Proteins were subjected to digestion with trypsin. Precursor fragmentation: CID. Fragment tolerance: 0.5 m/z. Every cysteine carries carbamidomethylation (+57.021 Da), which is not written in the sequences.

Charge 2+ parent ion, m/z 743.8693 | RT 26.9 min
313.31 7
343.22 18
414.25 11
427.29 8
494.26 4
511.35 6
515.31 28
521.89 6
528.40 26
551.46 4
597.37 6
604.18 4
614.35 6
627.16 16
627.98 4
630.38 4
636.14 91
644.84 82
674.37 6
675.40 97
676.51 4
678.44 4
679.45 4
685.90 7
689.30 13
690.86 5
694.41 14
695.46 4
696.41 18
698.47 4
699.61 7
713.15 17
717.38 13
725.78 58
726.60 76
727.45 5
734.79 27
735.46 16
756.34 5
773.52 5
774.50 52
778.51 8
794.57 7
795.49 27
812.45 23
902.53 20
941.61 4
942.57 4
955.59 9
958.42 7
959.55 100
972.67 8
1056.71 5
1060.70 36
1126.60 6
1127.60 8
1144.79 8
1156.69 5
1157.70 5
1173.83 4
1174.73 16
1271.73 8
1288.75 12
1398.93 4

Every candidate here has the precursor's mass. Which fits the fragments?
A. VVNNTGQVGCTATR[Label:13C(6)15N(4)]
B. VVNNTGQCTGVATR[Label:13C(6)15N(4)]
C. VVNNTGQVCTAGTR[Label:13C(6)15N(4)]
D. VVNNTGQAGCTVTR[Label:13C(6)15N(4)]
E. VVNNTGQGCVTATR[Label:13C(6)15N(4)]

Final answer: C, VVNNTGQVCTAGTR[Label:13C(6)15N(4)]. Matching the b and y ions to the spectrum gives 14 for A, 13 for B, 19 for C, 12 for D and 13 for E.

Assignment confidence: 99%
Fragment matches:
343.22 → y3
414.25 → y4
515.31 → y5
675.40 → y6
774.50 → y7
902.53 → y8
959.55 → y9
1060.70 → y10
1174.73 → y11
1288.75 → y12
644.84 → y12²⁺
694.41 → y13²⁺
313.31 → b3
427.29 → b4
528.40 → b5
812.45 → b8
972.67 → b9
1144.79 → b11
756.34 → y7-H2O
941.61 → y9-H2O
942.57 → y9-NH3
1156.69 → y11-H2O
1157.70 → y11-NH3
1271.73 → y12-NH3
636.14 → y12-H2O²⁺
511.35 → b5-NH3
696.41 → b7-NH3
794.57 → b8-H2O
795.49 → b8-NH3
955.59 → b9-NH3
1056.71 → b10-NH3
1126.60 → b11-H2O
1127.60 → b11-NH3
734.79 → prec-H2O²⁺
676.51 → y6 isotope